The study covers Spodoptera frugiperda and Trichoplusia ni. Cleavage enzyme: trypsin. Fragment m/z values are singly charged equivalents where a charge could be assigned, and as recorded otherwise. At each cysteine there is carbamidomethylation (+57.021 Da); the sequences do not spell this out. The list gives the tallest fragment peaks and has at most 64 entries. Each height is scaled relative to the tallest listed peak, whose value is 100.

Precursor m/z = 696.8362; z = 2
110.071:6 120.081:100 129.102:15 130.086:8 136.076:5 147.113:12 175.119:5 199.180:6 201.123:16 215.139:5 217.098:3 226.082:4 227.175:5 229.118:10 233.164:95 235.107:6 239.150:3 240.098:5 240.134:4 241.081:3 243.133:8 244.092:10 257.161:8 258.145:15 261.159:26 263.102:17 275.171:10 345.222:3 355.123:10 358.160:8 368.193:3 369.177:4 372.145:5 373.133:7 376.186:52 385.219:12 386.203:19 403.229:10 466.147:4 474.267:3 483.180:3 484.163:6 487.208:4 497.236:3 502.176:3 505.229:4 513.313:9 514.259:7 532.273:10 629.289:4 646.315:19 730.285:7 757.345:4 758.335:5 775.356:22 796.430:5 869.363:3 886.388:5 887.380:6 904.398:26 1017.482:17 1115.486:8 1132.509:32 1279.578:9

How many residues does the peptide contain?
11 amino acid residues.

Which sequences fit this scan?
IFDLEENEQQK
Chance of being right: 0.99

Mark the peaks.
147.113 -> y1, 275.171 -> y2, 403.229 -> y3, 532.273 -> y4, 646.315 -> y5, 775.356 -> y6, 904.398 -> y7, 1017.482 -> y8, 1132.509 -> y9, 1279.578 -> y10, 261.159 -> b2, 376.186 -> b3, 129.102 -> y1-H2O, 130.086 -> y1-NH3, 257.161 -> y2-H2O, 258.145 -> y2-NH3, 385.219 -> y3-H2O, 386.203 -> y3-NH3, 514.259 -> y4-H2O, 629.289 -> y5-NH3, 757.345 -> y6-H2O, 758.335 -> y6-NH3, 886.388 -> y7-H2O, 887.380 -> y7-NH3, 1115.486 -> y9-NH3, 233.164 -> a2, 201.123 -> int. DL-CO, 215.139 -> int. LE-CO, 226.082 -> int. EN-H2O, 229.118 -> int. DL, 235.107 -> int. FD-CO, 243.133 -> int. LE, 244.092 -> int. EN, 263.102 -> int. FD, 355.123 -> int. EEN-H2O, 358.160 -> int. DLE, 373.133 -> int. EEN, 502.176 -> int. EENE, 505.229 -> int. FDLE, 120.081 -> imm. F

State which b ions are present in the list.
b2 and b3.

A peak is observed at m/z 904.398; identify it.
At m/z 904.398 the ion is y7, which denotes the last 7 residues (EENEQQK), charge 1+.

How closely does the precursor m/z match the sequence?
The deviation from the calculated m/z of 696.8357 is +0.7 ppm.

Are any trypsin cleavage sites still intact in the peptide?
Zero.